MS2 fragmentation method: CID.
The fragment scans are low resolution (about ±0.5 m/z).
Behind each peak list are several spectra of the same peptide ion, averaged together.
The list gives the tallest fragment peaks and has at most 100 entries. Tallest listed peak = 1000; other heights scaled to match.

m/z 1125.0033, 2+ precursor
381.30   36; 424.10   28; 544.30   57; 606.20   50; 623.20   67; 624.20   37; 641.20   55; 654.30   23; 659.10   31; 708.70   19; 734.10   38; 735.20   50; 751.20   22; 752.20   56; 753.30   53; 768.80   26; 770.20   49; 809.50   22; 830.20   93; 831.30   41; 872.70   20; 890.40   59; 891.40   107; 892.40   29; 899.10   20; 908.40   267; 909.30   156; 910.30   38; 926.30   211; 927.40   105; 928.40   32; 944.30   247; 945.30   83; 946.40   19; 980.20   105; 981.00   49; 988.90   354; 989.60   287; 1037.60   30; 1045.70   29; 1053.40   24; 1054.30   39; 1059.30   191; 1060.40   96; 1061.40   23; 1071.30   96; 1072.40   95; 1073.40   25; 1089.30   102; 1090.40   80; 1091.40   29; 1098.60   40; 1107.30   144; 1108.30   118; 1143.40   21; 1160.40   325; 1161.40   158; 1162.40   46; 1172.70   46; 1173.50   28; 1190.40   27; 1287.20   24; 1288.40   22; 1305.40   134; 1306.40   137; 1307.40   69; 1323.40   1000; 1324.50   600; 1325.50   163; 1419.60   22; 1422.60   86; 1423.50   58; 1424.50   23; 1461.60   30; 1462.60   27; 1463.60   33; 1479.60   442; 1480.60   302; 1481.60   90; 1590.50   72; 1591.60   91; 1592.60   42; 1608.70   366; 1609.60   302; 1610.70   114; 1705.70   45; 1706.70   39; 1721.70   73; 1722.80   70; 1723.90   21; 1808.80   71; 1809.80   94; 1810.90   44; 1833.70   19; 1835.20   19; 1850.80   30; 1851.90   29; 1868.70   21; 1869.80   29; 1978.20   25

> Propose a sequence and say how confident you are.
{"GTNPASIEGVYTDNGNDYYAK": "99%"}

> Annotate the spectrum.
y4 (544.30) | y5 (659.10) | y7 (830.20) | y8 (944.30) | y9 (1059.30) | y10 (1160.40) | y11 (1323.40) | y12 (1422.60) | y13 (1479.60) | y14 (1608.70) | y15 (1721.70) | y16 (1808.80) | y18++ (988.90) | b8 (770.20) | b10 (926.30) | b11 (1089.30) | b12 (1190.40) | b14 (1419.60) | b17 (1705.70) | b18 (1868.70) | y10-NH3 (1143.40) | y11-NH3 (1306.40) | y13-H2O (1461.60) | y14-NH3 (1591.60) | b5-NH3 (424.10) | b7-H2O (623.20) | b8-H2O (752.20) | b10-H2O (908.40) | b11-H2O (1071.30) | b18-H2O (1850.80) | b13 or y11-H2O (1305.40) | y7 iso1 (831.30) | b10 iso1 (927.40) | y8 iso1 (945.30) | y9 iso1 (1060.40) | b11 iso1 (1090.40) | y10 iso1 (1161.40) | y11-NH3 iso1 (1307.40) | y11 iso1 (1324.50) | y12 iso1 (1423.50) | y13-H2O iso1 (1462.60) | y13 iso1 (1480.60) | y14-NH3 iso1 (1592.60) | y14 iso1 (1609.60) | b17 iso1 (1706.70) | y15 iso1 (1722.80) | y16 iso1 (1809.80) | b18-H2O iso1 (1851.90) | b18 iso1 (1869.80)

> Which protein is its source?
Flagellin (fliC, P04949), residues 215 to 235.

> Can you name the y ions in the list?
y4, y5, y7, y8, y9, y10, y11, y12, y13, y14, y15, y16 and y18.

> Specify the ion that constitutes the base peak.
The signal at m/z 1323.40 corresponds to y11, namely the last 11 residues (YTDNGNDYYAK), charge 1+.

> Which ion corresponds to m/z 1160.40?
The annotation at m/z 1160.40 is y10, which stands for the last 10 residues (TDNGNDYYAK), charge 1+.